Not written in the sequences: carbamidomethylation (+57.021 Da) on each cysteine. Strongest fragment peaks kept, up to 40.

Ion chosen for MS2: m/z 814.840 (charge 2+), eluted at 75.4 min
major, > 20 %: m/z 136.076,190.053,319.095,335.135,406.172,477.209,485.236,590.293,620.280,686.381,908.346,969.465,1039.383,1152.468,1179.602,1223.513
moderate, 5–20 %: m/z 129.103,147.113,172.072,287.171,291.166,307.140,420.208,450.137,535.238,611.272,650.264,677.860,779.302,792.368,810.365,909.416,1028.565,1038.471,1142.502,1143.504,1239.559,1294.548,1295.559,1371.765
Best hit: [Carbamyl]-GAYAAIMEEDDEGSK
Estimated confidence: very high
Formula: C66H101N17O29S
Monoisotopic mass: 1627.6672 Da
Backbone bonds with an ion: 12 of 14
From protein: Chromodomain-helicase-DNA-binding protein 8 (CHD8, Q9HCK8)
Protein positions: 1310-1324
Taxon: Homo sapiens
Precursor neutral mass: 1627.665 Da
Assignments: 129.103 is y1-18, 136.076 is Imm-Y, 147.113 is y1, 172.072 is b2, 291.166 is y3, 307.140 is a3, 335.135 is b3, 406.172 is b4, 420.208 is y4, 477.209 is b5, 535.238 is y5, 590.293 is b6, 650.264 is y6, 779.302 is y7, 908.346 is y8, 1039.383 is y9, 1152.468 is y10, 1223.513 is y11, 1294.548 is y12, 1295.559 is y12 iso1

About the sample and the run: Taxonomy: Homo sapiens. Sample details: strain: U2OS; treatment: hydroxyurea; time: 2 h; extract: His10-SUMO-2 conjugate purification (denaturing). Proteins were cut into peptides with trypsin. The fragmentation method was HCD.